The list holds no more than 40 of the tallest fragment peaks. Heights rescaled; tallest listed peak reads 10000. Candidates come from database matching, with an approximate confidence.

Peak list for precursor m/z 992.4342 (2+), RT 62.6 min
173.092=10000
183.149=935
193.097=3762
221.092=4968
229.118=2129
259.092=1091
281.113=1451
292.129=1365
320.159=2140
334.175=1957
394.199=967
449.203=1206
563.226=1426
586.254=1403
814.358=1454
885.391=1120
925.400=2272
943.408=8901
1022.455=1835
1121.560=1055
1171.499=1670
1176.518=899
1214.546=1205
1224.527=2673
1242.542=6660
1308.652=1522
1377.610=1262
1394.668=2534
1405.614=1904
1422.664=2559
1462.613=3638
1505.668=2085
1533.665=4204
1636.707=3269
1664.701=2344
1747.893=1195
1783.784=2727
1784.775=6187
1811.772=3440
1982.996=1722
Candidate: EEVAGGREDPMAYGAMFPG (confidence 99%)
Intensity explained: 73% | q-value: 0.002 | Protein match: Ameloblastin (AMBN, Q9NP70) | Residues: 263-281 | Species: Homo sapiens | Neutral mass: 1982.854 Da
What each peak is:
173.092=10000 = y2
183.149=935 = none
193.097=3762 = internal YG-CO
221.092=4968 = internal YG
229.118=2129 = internal EV
259.092=1091 = b2
281.113=1451 = none
292.129=1365 = internal AYG
320.159=2140 = y3
334.175=1957 = none
394.199=967 = none
449.203=1206 = none
563.226=1426 = none
586.254=1403 = b11++
814.358=1454 = none
885.391=1120 = none
925.400=2272 = b9-H2O
943.408=8901 = b9
1022.455=1835 = b10-H2O
1121.560=1055 = none
1171.499=1670 = b11
1176.518=899 = none
1214.546=1205 = a12
1224.527=2673 = b12-H2O
1242.542=6660 = b12
1308.652=1522 = none
1377.610=1262 = a13
1394.668=2534 = none
1405.614=1904 = b13
1422.664=2559 = none
1462.613=3638 = b14
1505.668=2085 = a15
1533.665=4204 = b15
1636.707=3269 = a16
1664.701=2344 = b16
1747.893=1195 = none
1783.784=2727 = a17
1784.775=6187 = none
1811.772=3440 = b17
1982.996=1722 = none

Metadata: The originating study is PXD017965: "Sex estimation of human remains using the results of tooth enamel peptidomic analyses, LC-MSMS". The origin of the sample is Homo sapiens. Enamel etched with 1.5 M HCl (three 4-min or one 10-min incubation), dried, desalted on SDB-XC StageTips; nanoLC on 50 cm C18 column, Q Exactive Plus, data-dependent HCD MS/MS. Sample details: material: tooth enamel (archaeological remains). The peptides under study were measured in the absence of a protease digestion step.